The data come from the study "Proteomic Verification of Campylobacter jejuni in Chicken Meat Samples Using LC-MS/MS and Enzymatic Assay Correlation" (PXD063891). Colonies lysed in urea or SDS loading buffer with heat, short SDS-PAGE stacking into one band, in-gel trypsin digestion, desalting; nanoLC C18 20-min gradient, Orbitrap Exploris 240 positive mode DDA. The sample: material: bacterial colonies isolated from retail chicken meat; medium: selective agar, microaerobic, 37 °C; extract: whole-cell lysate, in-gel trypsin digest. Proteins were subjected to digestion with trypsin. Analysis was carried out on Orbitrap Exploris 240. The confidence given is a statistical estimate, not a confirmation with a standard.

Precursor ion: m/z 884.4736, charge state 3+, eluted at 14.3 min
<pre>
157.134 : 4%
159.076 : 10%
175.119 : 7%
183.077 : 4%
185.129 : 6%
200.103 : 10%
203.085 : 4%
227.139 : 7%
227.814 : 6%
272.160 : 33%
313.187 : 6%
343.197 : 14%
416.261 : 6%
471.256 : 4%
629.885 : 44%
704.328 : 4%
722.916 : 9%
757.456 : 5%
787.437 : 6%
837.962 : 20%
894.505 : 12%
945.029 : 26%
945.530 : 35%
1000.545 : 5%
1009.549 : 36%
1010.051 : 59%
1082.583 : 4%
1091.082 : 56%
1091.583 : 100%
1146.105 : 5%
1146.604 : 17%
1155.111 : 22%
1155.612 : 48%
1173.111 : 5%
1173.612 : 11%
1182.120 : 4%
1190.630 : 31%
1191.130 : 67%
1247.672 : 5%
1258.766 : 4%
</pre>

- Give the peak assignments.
  157.134 -> internal-AI-CO, 159.076 -> b2, 175.119 -> y1, 185.129 -> internal-AI, 200.103 -> internal-AQ, 272.160 -> b3, 313.187 -> internal-IAQ, 343.197 -> b4, 416.261 -> y4, 471.256 -> b5, 629.885 -> y11^2, 722.916 -> y13^2, 757.456 -> y7, 787.437 -> y14^2, 837.962 -> y15^2, 894.505 -> y16^2, 945.029 -> y17^2, 945.530 -> y17^2+i, 1000.545 -> y18-H2O^2, 1009.549 -> y18^2, 1010.051 -> y18^2+i, 1091.082 -> y19^2, 1091.583 -> y19^2+i, 1146.105 -> y20-H2O^2, 1146.604 -> y20-NH3^2, 1155.111 -> y20^2, 1155.612 -> y20^2+i, 1182.120 -> y21-NH3^2, 1190.630 -> y21^2, 1191.130 -> y21^2+i, 1258.766 -> y11

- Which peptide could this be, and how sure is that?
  {"SAIAQYETLTEADVRFVLVEALGR": 0.99}

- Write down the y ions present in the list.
  y1, y4, y7, y11, y13, y14, y15, y16, y17, y18, y19, y20 and y21.